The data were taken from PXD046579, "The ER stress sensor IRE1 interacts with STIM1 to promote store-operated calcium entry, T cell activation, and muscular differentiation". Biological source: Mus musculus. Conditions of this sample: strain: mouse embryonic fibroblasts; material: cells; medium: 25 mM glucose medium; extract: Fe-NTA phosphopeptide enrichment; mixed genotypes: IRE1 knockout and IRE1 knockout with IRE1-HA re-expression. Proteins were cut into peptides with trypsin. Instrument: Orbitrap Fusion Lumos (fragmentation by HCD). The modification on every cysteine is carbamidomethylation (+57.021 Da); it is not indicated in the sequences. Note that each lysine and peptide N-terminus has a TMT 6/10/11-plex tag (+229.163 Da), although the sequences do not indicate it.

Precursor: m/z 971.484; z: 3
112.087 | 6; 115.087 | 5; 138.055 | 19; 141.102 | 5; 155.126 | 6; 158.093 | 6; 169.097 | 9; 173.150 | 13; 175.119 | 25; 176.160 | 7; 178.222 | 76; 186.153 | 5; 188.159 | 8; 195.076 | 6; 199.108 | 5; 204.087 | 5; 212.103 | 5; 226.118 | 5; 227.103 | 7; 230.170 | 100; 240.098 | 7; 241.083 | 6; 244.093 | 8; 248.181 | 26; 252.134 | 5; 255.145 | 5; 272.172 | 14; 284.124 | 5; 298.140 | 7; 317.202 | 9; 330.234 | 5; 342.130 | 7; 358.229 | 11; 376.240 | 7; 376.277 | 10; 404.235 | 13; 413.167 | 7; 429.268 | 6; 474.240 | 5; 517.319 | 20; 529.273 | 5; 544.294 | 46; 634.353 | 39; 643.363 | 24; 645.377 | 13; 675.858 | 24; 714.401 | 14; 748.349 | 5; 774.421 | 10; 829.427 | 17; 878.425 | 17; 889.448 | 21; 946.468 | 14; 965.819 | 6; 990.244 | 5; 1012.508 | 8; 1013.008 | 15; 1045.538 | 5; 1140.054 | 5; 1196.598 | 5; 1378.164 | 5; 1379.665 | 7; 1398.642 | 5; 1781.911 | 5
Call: SSIQEDGVSEVSDKDEDSLASTR [0.99]
Modifications: only the fixed ones
Elemental formula: C113[13C]8H200N30[15N]2O50
Calculated monoisotopic mass: 2911.4300 Da
Matched intensity: 44%
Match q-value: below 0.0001
Protein match: tRNA methyltransferase 10 homolog C (Trmt10c, Q3UFY8)
Location: 68-90
Organism: Mus musculus
Precursor neutral mass: 2911.430 Da
Residues the ladder does not order: S9-D13, K14-D15, E16-D17, S18-T22
Matched peaks:
| m/z | ion |
|---|---|
| 112.087 | immonium R-NH3 |
| 158.093 | y1-NH3 |
| 175.119 | y1 |
| 230.170 | whole tag |
| 317.202 | b1 |
| 376.240 | a2 |
| 404.235 | b2 |
| 517.319 | b3 |
| 634.353 | y6 |
| 645.377 | b4 |
| 675.858 | y10²⁺ |
| 774.421 | b5 |
| 878.425 | y8 |
| 889.448 | b6 |
| 946.468 | b7 |
| 965.819 | precursor-NH3³⁺ |
| 1012.508 | y17²⁺ |
| 1013.008 | y17²⁺+i |
| 1045.538 | b8 |
| 1140.054 | b17²⁺ |